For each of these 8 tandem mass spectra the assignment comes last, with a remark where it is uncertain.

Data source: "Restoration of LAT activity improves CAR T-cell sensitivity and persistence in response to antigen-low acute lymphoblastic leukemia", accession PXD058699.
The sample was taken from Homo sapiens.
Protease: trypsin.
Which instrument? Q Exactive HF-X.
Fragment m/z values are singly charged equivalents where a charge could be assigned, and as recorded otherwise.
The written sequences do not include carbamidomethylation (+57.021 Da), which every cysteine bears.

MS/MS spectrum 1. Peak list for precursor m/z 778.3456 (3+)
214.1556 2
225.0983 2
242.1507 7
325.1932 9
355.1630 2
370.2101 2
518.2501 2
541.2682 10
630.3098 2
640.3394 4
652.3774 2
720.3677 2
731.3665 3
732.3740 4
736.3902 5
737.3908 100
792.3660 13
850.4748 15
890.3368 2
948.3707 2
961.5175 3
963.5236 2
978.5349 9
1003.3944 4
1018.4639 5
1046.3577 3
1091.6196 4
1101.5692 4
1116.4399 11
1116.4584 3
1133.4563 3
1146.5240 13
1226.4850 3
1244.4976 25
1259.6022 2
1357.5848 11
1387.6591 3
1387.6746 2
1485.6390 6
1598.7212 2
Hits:
1) SHDFYSHELSS[+79.9663]PVDSPSSLR[+6.0201], probability 0.35
2) SHDFYSHELS[+79.9663]SPVDSPSSLR[+6.0201], probability 0.10
3) other, probability 0.55
The site of the modification is ambiguous.
Ions assigned for the first candidate:
652.3774,y6
963.5236,y9 +PVD
225.0983,b2 +SH
1003.3944,b8
1116.4584,b9 +L

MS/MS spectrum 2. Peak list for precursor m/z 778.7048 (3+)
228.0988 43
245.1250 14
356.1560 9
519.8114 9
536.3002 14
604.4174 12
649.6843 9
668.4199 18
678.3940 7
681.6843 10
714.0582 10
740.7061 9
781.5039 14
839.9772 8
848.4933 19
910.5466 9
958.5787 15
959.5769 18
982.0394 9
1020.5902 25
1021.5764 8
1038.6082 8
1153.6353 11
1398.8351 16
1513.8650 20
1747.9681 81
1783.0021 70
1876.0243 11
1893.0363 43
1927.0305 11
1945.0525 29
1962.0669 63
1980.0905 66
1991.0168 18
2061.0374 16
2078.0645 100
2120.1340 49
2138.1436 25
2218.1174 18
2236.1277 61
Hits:
1) S[+79.9663]ASQSS[+79.9663]LDK[+4.0251]LDQELK[+4.0251]EQQK[+4.0251], probability 0.50
2) SAS[+79.9663]QSS[+79.9663]LDK[+4.0251]LDQELK[+4.0251]EQQK[+4.0251], probability 0.40
The site of the modification is ambiguous.
Ions assigned for the first candidate:
536.3002,y4
668.4199,y5 +K[+4.0251]
781.5039,y6 +L
910.5466,y7 +E
1038.6082,y8 +Q
519.8114,y8²⁺
1153.6353,y9 +D
1398.8351,y11 +K[+4.0251]L
1513.8650,y12 +D
1020.5902,y8-H2O
1021.5764,y8-NH3
848.4933,y14-H3PO4²⁺
1783.0021,y15-H3PO4
1991.0168,y16-H2O
2078.0645,y17-H2O
228.0988,b3-H3PO4
356.1560,b4-H3PO4

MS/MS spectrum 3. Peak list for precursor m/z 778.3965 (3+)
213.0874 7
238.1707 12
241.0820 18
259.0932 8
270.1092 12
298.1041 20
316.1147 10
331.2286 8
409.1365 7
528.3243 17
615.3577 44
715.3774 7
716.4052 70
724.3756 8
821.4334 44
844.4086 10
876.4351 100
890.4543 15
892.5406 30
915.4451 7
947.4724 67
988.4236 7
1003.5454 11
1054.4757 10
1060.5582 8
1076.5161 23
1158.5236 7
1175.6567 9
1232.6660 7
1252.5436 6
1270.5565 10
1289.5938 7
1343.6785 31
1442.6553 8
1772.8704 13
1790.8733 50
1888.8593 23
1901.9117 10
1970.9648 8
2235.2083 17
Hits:
1) K[+4.0251]K[+4.0251]PGDASSLPDAGLS[+79.9663]PGSQVDSK[+4.0251], probability 0.90
Ions assigned:
238.1707,y2 +SK[+4.0251]
724.3756,y7
821.4334,y8 +P
988.4236,y9 +S[+79.9663]
1158.5236,y11 +GL
892.5406,b9
1175.6567,b12 +PDA
1232.6660,b13 +G
890.4543,y9-H3PO4
1003.5454,y10-H3PO4
1060.5582,y11-H3PO4
1343.6785,y14-H3PO4
1970.9648,y21-H3PO4
270.1092,internal PGD

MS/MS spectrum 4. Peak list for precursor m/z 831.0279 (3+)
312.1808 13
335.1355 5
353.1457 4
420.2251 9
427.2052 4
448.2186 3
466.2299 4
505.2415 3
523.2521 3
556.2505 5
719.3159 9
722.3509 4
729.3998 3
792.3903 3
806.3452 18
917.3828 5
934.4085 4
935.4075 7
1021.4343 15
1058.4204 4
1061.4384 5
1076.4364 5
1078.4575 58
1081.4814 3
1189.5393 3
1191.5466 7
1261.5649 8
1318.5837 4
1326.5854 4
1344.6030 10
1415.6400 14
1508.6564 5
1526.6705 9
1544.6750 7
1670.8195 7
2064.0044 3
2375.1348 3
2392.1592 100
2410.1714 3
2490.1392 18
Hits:
1) SR[+6.0201]SES[+79.9663]DLSQPESDEEGYALSGR[+6.0201], probability 0.45
2) S[+79.9663]R[+6.0201]SESDLSQPESDEEGYALSGR[+6.0201], probability 0.20
3) SR[+6.0201]SESDLS[+79.9663]QPESDEEGYALSGR[+6.0201], probability 0.10
4) SR[+6.0201]S[+79.9663]ESDLSQPESDEEGYALSGR[+6.0201], probability 0.10
The site of the modification is ambiguous.
Ions assigned for the first candidate:
729.3998,y7
1189.5393,y11
1318.5837,y12 +E
1415.6400,y13 +P
466.2299,b4
1076.4364,b9
1526.6705,y14-NH3
1058.4204,b9-H2O

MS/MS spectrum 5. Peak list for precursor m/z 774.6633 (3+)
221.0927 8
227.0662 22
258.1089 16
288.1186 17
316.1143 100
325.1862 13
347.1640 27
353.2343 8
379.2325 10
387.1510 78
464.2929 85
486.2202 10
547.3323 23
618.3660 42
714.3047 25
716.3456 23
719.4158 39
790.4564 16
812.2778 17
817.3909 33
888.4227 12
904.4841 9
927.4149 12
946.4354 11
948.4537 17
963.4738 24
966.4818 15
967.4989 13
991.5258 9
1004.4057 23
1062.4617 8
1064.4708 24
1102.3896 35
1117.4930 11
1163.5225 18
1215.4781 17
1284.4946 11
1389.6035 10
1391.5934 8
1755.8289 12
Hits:
1) EAGLS[+79.9663]QSHDDLSNATAT[+79.9663]PSVR[+6.0201], probability 0.50
2) EAGLSQS[+79.9663]HDDLSNATAT[+79.9663]PSVR[+6.0201], probability 0.40
The site of the modification is ambiguous.
Ions assigned for the first candidate:
464.2929,y4
716.3456,y6 +AT[+79.9663]
817.3909,y7 +T
888.4227,y8 +A
258.1089,b3 +EAG
547.3323,y5-H3PO4
618.3660,y6-H3PO4
719.4158,y7-H3PO4
790.4564,y8-H3PO4
991.5258,y10-H3PO4
927.4149,y17-H3PO4²⁺
1102.3896,b10-H2O
1215.4781,b11-H2O

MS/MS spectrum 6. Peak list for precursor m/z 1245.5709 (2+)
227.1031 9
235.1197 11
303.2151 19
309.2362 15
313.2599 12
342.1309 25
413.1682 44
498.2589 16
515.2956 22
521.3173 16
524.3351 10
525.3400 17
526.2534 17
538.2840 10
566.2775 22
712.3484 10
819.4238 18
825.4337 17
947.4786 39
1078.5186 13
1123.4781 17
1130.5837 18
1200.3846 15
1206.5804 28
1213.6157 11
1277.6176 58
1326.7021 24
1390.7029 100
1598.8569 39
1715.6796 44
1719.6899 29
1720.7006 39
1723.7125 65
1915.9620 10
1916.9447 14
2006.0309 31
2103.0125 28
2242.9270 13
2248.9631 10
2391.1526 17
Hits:
1) CPEPPSGSPPEGPEIQLEVT[+79.9663]QR[+6.0201], probability 0.30
2) CPEPPSGS[+79.9663]PPEGPEIQLEVTQR[+6.0201], probability 0.25
3) YT[+79.9663]DPVPSPRPGSCINNWHRR with an M+1 precursor, probability 0.10
4) other, probability 0.35
Ions assigned for the first candidate:
2006.0309,y19-H3PO4

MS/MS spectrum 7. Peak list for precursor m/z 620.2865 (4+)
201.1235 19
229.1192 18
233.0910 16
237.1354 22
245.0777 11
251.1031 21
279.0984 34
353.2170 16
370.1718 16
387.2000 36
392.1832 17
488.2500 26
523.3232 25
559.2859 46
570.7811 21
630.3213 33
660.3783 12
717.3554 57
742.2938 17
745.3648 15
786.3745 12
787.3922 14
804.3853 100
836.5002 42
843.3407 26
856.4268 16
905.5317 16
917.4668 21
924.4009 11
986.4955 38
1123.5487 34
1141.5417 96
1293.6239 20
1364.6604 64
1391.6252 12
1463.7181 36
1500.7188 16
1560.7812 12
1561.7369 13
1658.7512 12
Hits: no reliable match

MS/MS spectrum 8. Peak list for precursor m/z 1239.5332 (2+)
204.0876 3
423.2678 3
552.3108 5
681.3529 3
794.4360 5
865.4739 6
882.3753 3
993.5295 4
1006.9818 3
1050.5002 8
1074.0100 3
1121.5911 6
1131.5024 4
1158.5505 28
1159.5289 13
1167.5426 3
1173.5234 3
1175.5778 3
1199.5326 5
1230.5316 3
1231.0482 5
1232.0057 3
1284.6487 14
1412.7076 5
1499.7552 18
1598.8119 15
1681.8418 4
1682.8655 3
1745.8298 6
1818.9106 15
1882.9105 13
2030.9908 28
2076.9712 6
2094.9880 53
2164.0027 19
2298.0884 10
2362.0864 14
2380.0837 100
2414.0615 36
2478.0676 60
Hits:
1) SES[+79.9663]PDHM[+15.9949]VSQYQQALEEIER[+6.0201], probability 0.80
2) S[+79.9663]ESPDHM[+15.9949]VSQYQQALEEIER[+6.0201], probability 0.15
The site of the modification is ambiguous.
Ions assigned for the first candidate:
423.2678,y3 +IER[+6.0201]
552.3108,y4 +E
681.3529,y5 +E
794.4360,y6 +L
865.4739,y7 +A
993.5295,y8 +Q
1121.5911,y9 +Q
1284.6487,y10 +Y
1412.7076,y11 +Q
1499.7552,y12 +S
1598.8119,y13 +V
1745.8298,y14 +M[+15.9949]
1882.9105,y15 +H
2094.9880,y17 +PD
1131.5024,y18²⁺ +S[+79.9663]
1681.8418,y14-CH4SO
1818.9106,y15-CH4SO
2030.9908,y17-CH4SO
2076.9712,y17-H2O
2164.0027,y18-H3PO4
1230.5316,precursor-H2O²⁺
2478.0676,precursor